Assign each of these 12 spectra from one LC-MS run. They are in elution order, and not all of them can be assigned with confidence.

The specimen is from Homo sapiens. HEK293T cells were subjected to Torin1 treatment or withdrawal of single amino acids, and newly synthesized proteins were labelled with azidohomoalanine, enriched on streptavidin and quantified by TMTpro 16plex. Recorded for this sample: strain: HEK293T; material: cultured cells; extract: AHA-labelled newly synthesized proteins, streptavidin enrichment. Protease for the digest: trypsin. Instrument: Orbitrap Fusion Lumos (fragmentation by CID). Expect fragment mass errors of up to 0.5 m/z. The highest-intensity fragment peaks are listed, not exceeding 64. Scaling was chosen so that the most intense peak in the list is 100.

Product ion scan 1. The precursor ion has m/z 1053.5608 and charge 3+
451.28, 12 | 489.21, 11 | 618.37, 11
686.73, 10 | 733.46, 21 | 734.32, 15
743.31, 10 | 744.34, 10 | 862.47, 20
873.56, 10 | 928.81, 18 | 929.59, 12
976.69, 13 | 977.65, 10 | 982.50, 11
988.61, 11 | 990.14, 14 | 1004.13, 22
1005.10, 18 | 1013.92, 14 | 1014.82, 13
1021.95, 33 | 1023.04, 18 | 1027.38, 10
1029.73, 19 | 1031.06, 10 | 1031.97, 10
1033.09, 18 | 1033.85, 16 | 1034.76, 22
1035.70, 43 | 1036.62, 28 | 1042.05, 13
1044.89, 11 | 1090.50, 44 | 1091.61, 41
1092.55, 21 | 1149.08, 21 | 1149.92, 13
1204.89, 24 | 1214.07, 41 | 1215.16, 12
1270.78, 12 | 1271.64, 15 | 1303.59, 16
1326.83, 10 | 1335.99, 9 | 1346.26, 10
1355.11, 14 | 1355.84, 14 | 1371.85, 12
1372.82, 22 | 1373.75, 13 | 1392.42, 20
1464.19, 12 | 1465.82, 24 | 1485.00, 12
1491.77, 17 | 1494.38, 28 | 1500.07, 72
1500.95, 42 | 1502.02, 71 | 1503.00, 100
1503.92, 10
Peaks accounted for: {"y1": 451.28, "y6": 1270.78, "y7": 1371.85, "y7^2": 686.73, "y8": 1485.00, "y13^2": 1034.76, "y16^2": 1149.08, "y17^2": 1214.07, "y18^2": 1271.64, "y19^2": 1335.99, "y20^2": 1392.42, "b3": 618.37, "b4": 733.46, "b5": 862.47, "b7": 976.69, "b10": 1303.59, "b16^2": 988.61, "b20^2": 1355.11, "y11^2 or y20^3": 928.81, "b7 iso1": 977.65}
Rank 1: [TMTpro]-AIEDEGGN[Deamidated]PDEIEITSEGNK[TMTpro]K[TMTpro]
Assignment confidence: more likely than not, 75%
Not ruled out: [TMTpro]-AIEDEGGNPDEIEITSEGNK[TMTpro]K[TMTpro] isolated at M+1 [less likely, 15%]
The extra dalton could be deamidation or an isotope peak.

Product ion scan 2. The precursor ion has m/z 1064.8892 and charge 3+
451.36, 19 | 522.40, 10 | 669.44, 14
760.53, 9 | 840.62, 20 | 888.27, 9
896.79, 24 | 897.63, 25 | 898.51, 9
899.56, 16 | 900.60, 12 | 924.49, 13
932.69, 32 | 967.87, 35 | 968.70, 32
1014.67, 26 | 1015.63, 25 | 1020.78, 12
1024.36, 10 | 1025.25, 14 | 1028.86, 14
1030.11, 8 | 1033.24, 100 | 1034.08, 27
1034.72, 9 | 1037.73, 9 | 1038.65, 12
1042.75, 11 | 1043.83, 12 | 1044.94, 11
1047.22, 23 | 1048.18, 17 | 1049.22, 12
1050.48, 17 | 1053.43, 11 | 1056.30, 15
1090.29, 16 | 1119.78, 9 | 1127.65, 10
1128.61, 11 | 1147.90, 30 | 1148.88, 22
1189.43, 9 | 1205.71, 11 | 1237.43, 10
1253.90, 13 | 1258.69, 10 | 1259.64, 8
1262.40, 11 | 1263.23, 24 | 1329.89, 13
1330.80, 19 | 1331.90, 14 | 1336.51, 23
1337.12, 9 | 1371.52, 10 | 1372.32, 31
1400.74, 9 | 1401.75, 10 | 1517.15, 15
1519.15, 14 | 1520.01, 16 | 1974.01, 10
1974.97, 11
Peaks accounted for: {"y1": 451.36, "y2": 522.40, "y3": 669.44, "y5": 899.56, "y6": 1014.67, "y7": 1127.65, "y8": 1258.69, "y9": 1329.89, "y10": 1400.74, "b5": 760.53, "b6": 897.63, "b14^2": 840.62, "b16^2": 932.69, "b17^2": 967.87, "b18^2": 1033.24, "b19^2": 1090.29, "b20^2": 1147.90, "b23^2": 1336.51, "b15-18^2": 888.27, "b22-18^2": 1253.90, "b6 iso1": 898.51, "y5 iso1": 900.60, "y8 iso1": 1259.64}
Rank 1: [TMTpro]-ALEAAHGPGQ[Deamidated]ANQEIAAMIDTEFAK[TMTpro]
Assignment confidence: about even, 40%
Not ruled out: [TMTpro]-ALEAAHGPGQAN[Deamidated]QEIAAMIDTEFAK[TMTpro] [less likely, 30%]; [TMTpro]-ALEAAHGPGQANQ[Deamidated]EIAAMIDTEFAK[TMTpro] [less likely, 20%]
These differ only in where the modification sits.

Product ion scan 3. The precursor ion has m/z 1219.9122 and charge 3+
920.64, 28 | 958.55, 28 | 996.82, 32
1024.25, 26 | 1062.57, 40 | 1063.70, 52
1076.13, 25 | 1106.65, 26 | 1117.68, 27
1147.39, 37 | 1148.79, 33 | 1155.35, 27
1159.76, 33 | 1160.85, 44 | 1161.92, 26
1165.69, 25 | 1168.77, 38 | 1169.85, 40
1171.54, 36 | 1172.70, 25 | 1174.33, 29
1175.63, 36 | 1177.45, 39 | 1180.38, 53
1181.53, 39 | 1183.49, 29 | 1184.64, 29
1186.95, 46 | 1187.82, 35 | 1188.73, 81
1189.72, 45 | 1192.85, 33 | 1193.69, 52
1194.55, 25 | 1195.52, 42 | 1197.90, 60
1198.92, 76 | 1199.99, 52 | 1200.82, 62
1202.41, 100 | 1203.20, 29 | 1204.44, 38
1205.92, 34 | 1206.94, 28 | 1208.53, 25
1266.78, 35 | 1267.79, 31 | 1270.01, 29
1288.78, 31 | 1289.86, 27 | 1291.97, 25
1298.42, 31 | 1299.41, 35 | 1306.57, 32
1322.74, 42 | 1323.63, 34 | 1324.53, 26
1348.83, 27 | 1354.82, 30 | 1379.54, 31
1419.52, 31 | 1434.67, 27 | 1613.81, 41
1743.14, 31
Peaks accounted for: {"y11": 1266.78, "y12": 1379.54, "y18^2": 996.82, "y23^2": 1298.42, "b6": 1062.57, "b8": 1322.74, "b14^2": 1024.25, "y11 iso1": 1267.79, "b8 iso1": 1323.63}
Rank 1: [TMTpro]-DISWQQPYPMDFYAGSSLGPWTVNHGQDR isolated at M+1
Assignment confidence: less likely, 20%
Not ruled out: [TMTpro]-DISWQQPYPMDFYAGSSLGPWTVN[Deamidated]HGQDR [less likely, 10%]; [TMTpro]-DISWQQPYPMDFYAGSSLGPWTVNHGQ[Deamidated]DR [less likely, 5%]; none of these [more likely than not, 65%]

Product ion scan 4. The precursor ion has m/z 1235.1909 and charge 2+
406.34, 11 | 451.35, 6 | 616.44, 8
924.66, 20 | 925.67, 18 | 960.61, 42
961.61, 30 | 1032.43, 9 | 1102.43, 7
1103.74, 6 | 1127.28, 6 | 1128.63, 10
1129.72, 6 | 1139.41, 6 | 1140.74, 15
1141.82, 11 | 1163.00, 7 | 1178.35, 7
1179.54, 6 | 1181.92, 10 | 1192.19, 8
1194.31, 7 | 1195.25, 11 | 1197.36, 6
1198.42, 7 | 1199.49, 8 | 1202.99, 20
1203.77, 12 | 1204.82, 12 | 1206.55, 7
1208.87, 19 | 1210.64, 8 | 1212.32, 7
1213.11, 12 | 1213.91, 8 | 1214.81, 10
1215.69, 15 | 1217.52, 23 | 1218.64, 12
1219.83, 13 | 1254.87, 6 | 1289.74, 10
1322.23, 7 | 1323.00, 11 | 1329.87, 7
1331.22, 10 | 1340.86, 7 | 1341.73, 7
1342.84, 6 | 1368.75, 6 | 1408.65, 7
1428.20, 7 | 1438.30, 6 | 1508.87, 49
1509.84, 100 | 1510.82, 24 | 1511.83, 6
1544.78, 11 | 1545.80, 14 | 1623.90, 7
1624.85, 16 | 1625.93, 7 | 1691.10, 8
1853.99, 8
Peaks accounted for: {"y8": 924.66, "y10": 1140.74, "y12": 1340.86, "y14": 1508.87, "y15": 1623.90, "y19^2": 1032.43, "b1": 406.34, "b3": 616.44, "b6": 960.61, "b8": 1128.63, "b9": 1215.69, "b12": 1544.78, "b6 iso1": 961.61, "b8 iso1": 1129.72, "y10 iso1": 1141.82, "y12 iso1": 1341.73}
Rank 1: [TMTpro]-TPLTQDPASITDNLLQLPAR isolated at M+1
Assignment confidence: more likely than not, 70%
Not ruled out: [TMTpro]-TPLTQDPASITDN[Deamidated]LLQLPAR [less likely, 10%]; [TMTpro]-TPLTQDPASITDNLLQ[Deamidated]LPAR [less likely, 10%]
The extra dalton could be deamidation or an isotope peak.

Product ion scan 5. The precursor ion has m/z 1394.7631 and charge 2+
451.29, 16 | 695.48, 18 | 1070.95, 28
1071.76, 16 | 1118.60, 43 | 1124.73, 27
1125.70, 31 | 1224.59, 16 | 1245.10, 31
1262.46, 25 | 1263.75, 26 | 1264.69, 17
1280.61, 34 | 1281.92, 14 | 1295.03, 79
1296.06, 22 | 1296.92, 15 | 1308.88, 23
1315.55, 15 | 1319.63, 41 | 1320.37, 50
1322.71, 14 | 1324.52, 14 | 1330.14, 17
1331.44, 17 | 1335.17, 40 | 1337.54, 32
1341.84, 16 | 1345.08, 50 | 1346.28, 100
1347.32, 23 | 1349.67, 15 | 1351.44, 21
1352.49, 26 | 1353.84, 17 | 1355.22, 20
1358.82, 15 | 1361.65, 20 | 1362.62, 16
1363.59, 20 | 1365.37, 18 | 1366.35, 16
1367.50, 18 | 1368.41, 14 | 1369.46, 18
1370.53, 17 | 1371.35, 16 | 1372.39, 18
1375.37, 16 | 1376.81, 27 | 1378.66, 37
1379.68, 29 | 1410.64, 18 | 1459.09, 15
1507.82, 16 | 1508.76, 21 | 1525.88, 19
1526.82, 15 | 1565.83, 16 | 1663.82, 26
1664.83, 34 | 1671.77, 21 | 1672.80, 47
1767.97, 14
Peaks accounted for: {"y1": 451.29, "y3": 695.48, "y8": 1124.73, "y10": 1280.61, "y17^2": 1070.95, "b9": 1263.75, "b10": 1378.66, "b11": 1507.82, "b13": 1663.82, "b9 iso1": 1264.69, "b10 iso1": 1379.68}
Rank 1: [TMTpro]-LSAASTWLEDEGVGATTVMLK[TMTpro] isolated at M+1
Assignment confidence: about even, 50%
Not ruled out: none of these [about even, 50%]

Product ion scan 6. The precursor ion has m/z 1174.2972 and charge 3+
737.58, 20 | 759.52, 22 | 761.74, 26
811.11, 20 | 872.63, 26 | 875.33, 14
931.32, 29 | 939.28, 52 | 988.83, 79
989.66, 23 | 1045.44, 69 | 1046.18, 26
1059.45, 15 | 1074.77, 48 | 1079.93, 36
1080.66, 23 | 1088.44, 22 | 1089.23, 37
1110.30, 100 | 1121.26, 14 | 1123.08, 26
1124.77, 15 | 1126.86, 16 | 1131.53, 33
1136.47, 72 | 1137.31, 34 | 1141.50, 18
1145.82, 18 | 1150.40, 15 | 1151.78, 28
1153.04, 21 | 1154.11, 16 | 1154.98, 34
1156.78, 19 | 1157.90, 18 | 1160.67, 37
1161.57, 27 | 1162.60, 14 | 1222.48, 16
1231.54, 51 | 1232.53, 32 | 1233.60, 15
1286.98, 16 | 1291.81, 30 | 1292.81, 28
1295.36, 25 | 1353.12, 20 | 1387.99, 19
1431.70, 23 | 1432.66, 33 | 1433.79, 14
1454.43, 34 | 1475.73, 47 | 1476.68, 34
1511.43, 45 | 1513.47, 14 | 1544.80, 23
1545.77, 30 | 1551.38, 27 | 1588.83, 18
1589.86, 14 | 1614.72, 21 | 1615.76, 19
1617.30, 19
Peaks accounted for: {"y8": 931.32, "y9": 1059.45, "y10": 1160.67, "y11": 1231.54, "y13": 1431.70, "y14": 1544.80, "b1": 737.58, "b5": 1151.78, "b8^2": 761.74, "b9^2": 811.11, "b13^2": 1045.44, "b14^2": 1089.23, "b15^2": 1145.82, "b21^2": 1454.43, "b22^2": 1511.43, "b24^2": 1617.30, "b18-18^2": 1286.98, "b20-18^2": 1387.99, "y10 iso1": 1161.57, "y11 iso1": 1232.53}
Rank 1: [TMTpro]-K[TMTpro]PSETQELVQ[Deamidated]QVLSLATQDSDNPDLR
Assignment confidence: about even, 40%
Not ruled out: [TMTpro]-K[TMTpro]PSETQ[Deamidated]ELVQQVLSLATQDSDNPDLR [less likely, 30%]; [TMTpro]-K[TMTpro]PSETQELVQQ[Deamidated]VLSLATQDSDNPDLR [less likely, 20%]
These differ only in where the modification sits.

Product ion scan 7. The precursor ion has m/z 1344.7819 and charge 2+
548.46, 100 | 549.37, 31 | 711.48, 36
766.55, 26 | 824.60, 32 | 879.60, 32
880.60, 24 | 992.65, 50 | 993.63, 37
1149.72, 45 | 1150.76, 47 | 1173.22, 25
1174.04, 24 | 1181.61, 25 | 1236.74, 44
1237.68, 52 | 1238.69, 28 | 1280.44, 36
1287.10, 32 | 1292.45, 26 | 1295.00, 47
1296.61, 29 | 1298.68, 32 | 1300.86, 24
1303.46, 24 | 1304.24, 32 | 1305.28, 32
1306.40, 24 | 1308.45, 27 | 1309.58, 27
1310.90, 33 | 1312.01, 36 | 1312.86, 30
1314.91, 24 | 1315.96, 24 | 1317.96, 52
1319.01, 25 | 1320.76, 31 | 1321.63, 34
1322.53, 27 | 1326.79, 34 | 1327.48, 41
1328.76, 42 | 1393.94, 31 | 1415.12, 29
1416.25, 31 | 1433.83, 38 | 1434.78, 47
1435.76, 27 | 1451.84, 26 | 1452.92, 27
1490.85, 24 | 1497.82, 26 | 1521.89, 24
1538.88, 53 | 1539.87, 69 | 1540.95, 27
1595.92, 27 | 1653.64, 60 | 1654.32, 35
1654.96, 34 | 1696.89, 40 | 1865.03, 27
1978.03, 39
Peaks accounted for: {"y2": 548.46, "y3": 711.48, "y4": 824.60, "y7": 1149.72, "y8": 1236.74, "b4": 766.55, "b5": 879.60, "b6": 992.65, "b9": 1237.68, "b11": 1451.84, "b12": 1538.88, "y11-17": 1490.85, "b10-18": 1320.76, "b12-17": 1521.89, "b11-18 or y10-17": 1433.83, "y2 iso1": 549.37, "b5 iso1": 880.60, "b6 iso1": 993.63, "b9 iso1": 1238.69, "b11 iso1": 1452.92}
Rank 1: [TMTpro]-FQSVIITSGTLSPLDIYPK[TMTpro] isolated at M+1
Assignment confidence: about even, 50%
Not ruled out: [TMTpro]-FQ[Deamidated]SVIITSGTLSPLDIYPK[TMTpro] [about even, 45%]
The extra dalton could be deamidation or an isotope peak.

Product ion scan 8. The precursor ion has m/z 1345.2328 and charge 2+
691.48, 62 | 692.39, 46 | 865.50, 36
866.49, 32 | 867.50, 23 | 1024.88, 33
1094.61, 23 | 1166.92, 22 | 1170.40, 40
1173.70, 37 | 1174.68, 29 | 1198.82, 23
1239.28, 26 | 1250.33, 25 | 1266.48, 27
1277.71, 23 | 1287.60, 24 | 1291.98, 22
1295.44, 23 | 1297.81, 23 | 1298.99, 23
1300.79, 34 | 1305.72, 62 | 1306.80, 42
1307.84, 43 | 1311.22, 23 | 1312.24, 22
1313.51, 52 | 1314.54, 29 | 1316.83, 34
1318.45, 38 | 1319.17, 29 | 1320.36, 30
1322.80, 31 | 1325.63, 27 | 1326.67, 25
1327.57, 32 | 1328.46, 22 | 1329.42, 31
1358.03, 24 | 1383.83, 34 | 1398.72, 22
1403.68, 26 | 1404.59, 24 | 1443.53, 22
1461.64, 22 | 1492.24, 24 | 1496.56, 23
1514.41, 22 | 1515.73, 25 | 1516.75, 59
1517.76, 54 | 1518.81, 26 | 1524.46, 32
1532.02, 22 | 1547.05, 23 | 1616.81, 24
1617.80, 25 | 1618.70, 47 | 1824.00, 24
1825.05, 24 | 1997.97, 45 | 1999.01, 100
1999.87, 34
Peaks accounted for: {"y7": 865.50, "y11": 1305.72, "y13": 1515.73, "y14": 1616.81, "b4": 691.48, "y11-18": 1287.60, "y11 iso1": 1306.80, "y14 iso1": 1617.80}
Rank 1: [TMTpro]-ETGVPGLLTPLPDLDGVYELER isolated at M+2
Assignment confidence: about even, 60%
Not ruled out: [TMTpro]-MSIMSYNGGAVMAMK[TMTpro]GK[TMTpro] isolated at M+1 [less likely, 10%]; none of these [less likely, 30%]
More than one sequence is compatible with the scan.

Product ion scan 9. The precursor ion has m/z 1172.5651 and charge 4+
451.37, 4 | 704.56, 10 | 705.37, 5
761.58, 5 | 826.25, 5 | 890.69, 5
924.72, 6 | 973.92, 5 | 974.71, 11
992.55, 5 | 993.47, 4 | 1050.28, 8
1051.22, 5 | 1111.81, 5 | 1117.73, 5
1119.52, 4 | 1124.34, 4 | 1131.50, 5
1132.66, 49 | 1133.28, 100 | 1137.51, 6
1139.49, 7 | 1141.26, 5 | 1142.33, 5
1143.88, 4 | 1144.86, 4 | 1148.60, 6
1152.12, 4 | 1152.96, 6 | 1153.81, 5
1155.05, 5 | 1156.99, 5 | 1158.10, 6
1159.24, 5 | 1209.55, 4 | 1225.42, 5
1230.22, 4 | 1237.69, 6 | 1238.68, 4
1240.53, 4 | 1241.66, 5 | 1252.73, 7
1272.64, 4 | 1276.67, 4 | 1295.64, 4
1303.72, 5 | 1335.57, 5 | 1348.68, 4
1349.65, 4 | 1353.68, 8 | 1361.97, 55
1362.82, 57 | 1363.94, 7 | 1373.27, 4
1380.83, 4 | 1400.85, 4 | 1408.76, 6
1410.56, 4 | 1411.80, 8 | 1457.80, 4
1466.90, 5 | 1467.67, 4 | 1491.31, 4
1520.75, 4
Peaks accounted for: {"y9": 1137.51, "y11": 1335.57, "y25^2": 1361.97, "b9": 1295.64, "b10": 1408.76, "b15-18^2": 974.71}
Rank 1: [TMTpro]-IDFVN[Deamidated]VSSQLLEESVPSGENQSVTGGDEEVVDEYQELNAR
Assignment confidence: less likely, 20%
Not ruled out: [TMTpro]-IDFVNVSSQLLEESVPSGEN[Deamidated]QSVTGGDEEVVDEYQELNAR [less likely, 15%]; [TMTpro]-IDFVNVSSQ[Deamidated]LLEESVPSGENQSVTGGDEEVVDEYQELNAR [less likely, 15%]; [TMTpro]-IDFVNVSSQLLEESVPSGENQSVTGGDEEVVDEYQELNAR isolated at M+1 [less likely, 10%]; none of these [about even, 40%]
The extra dalton could be deamidation or an isotope peak.

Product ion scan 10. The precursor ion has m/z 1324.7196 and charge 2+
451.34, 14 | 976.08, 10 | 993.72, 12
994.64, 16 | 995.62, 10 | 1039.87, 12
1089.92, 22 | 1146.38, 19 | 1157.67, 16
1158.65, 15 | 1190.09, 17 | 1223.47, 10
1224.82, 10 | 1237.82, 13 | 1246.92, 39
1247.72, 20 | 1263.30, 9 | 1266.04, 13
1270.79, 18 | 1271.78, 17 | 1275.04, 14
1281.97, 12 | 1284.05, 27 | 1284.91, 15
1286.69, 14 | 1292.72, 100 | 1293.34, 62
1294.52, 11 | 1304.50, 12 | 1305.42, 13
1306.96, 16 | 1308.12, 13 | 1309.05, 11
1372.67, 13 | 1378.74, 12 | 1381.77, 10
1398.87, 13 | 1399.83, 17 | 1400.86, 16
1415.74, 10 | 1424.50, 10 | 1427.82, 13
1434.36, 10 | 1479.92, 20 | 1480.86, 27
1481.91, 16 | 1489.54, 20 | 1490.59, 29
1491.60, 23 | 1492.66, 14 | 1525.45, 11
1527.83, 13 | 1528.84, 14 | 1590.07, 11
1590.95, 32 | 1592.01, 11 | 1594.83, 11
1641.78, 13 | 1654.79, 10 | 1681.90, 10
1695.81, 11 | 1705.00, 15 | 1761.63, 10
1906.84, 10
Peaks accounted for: {"y1": 451.34, "y6": 994.64, "y7": 1157.67, "y8": 1270.79, "y9": 1399.83, "y10": 1528.84, "b9": 1378.74, "b11": 1654.79, "y9-18": 1381.77, "y6 iso1": 995.62, "y8 iso1": 1271.78, "y9 iso1": 1400.86}
Rank 1: [TMTpro]-NM[Oxidation]AEQIIQ[Deamidated]EIYSQIQSK[TMTpro]
Assignment confidence: about even, 45%
Not ruled out: [TMTpro]-N[Deamidated]M[Oxidation]AEQIIQEIYSQIQSK[TMTpro] [less likely, 20%]; [TMTpro]-NM[Oxidation]AEQIIQEIYSQIQSK[TMTpro] isolated at M+1 [less likely, 10%]; [TMTpro]-NM[Oxidation]AEQ[Deamidated]IIQEIYSQIQSK[TMTpro] [less likely, 5%]; none of these [less likely, 20%]
The extra dalton could be deamidation or an isotope peak.

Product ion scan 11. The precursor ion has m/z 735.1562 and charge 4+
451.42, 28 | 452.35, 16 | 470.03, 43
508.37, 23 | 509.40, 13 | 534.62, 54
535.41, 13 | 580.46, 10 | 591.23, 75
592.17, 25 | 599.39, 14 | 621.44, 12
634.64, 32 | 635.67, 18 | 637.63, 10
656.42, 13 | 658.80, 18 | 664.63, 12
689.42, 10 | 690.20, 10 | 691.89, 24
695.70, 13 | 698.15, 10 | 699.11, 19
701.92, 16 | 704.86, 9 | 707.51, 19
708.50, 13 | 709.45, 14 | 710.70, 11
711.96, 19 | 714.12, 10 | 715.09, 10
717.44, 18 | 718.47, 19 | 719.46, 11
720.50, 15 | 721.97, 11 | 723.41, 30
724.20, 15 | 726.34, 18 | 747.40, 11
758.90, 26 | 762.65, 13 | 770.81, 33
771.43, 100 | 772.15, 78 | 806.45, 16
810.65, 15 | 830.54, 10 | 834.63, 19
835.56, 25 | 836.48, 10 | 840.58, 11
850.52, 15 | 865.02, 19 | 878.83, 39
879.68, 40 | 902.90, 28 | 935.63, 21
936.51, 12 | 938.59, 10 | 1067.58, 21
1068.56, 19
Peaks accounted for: {"y4": 508.37, "y5": 621.44, "y7": 834.63, "y14^2": 771.43, "y16^2": 878.83, "b2": 599.39, "b3": 656.42, "b6": 938.59, "b6^2": 470.03, "b7": 1067.58, "b9^2": 634.64, "b5-17": 850.52}
Rank 1: [TMTpro]-FFGPNAEISQPPALSQLVNLYLGR isolated at M+2
Assignment confidence: about even, 45%
Not ruled out: [TMTpro]-FFGPNAEISQPPALSQLVN[Deamidated]LYLGR isolated at M+1 [less likely, 25%]; [TMTpro]-FFGPN[Deamidated]AEISQPPALSQLVNLYLGR isolated at M+1 [less likely, 5%]; [TMTpro]-FFGPNAEISQPPALSQ[Deamidated]LVNLYLGR isolated at M+1 [less likely, 5%]; none of these [less likely, 20%]
The extra dalton could be deamidation or an isotope peak.

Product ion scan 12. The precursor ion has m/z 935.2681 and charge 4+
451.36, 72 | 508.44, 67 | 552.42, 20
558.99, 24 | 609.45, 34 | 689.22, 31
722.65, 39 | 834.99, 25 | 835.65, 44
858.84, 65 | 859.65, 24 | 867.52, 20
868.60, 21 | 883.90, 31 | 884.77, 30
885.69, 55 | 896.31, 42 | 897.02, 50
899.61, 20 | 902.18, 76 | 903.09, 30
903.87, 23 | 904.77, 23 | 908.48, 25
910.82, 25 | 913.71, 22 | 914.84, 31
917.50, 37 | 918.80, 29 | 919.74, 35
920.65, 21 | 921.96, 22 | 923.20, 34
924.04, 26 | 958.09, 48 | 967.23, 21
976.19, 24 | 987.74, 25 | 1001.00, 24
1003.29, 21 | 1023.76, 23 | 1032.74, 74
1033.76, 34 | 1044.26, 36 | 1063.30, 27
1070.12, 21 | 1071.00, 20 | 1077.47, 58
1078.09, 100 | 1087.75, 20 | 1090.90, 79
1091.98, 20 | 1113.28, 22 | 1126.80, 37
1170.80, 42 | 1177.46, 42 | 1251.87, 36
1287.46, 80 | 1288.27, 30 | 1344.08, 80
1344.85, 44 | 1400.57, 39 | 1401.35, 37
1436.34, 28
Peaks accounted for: {"y1": 451.36, "y2": 508.44, "y3": 609.45, "y5": 867.52, "y14^2": 918.80, "b7^2": 558.99, "b17^2": 1063.30, "b20^2": 1251.87, "b21^2": 1287.46, "b22^2": 1344.08, "b23^2": 1400.57, "b14-18^2": 885.69}
Rank 1: [TMTpro]-VEGLWNLFLPAVSGLSHVDYALIAEETGK[TMTpro] isolated at M+1
Assignment confidence: less likely, 30%
Not ruled out: [TMTpro]-VEGLWN[Deamidated]LFLPAVSGLSHVDYALIAEETGK[TMTpro] [less likely, 30%]; none of these [about even, 40%]
The extra dalton could be deamidation or an isotope peak.